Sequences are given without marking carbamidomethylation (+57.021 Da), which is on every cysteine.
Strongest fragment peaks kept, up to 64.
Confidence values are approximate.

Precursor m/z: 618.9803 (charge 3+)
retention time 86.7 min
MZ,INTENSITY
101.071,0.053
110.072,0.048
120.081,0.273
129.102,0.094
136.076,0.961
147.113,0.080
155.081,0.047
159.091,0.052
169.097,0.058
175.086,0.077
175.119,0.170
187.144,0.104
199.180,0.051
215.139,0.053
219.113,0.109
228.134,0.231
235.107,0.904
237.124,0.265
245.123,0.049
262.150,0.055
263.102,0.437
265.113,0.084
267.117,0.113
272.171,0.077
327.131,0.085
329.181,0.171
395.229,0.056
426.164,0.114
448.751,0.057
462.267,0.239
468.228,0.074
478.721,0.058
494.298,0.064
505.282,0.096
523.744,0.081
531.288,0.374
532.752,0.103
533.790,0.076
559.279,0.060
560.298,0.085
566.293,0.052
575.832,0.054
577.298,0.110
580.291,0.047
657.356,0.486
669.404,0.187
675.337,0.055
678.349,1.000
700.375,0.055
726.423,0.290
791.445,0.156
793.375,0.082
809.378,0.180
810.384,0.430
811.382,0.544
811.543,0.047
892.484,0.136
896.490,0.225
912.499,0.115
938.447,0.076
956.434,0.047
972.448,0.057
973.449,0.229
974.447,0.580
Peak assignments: 175.12 -> y1 | 531.29 -> y5 | 678.35 -> y6 | 791.45 -> y7 | 892.48 -> y8 | 532.75 -> b9++ | 523.74 -> b9-H2O++ | 580.29 -> b10-H2O++ | 228.13 -> internal GVA | 120.08 -> F immonium
Matches:
1) M(ox)KKEDDSLTIFGVAER, good, 90%
Calculated mass: 1853.9193 Da
Precursor mass error: -0.1 ppm
Matched intensity: 22%
Cleavages seen: 5 of 15
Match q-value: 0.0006
From protein: Neurofascin (Nfasc, Q810U3)
Location: 570-585
Protein's organism: Mus musculus
Apparently also in the isolation window: DFYMTDSISR (2+, m/z 617.77): 262.15 -> y2 | 263.10 -> b2 | 426.16 -> b3 | 462.27 -> y4 | 577.30 -> y5 | 809.38 -> y7 | 972.45 -> y8

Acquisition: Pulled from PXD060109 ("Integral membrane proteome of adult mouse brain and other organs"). Sample: Mus musculus. Sample conditions: genotype: wild type; material: forebrain; extract: integral membrane fraction (carbonate-extracted); time: adult. The proteins underwent trypsin digestion.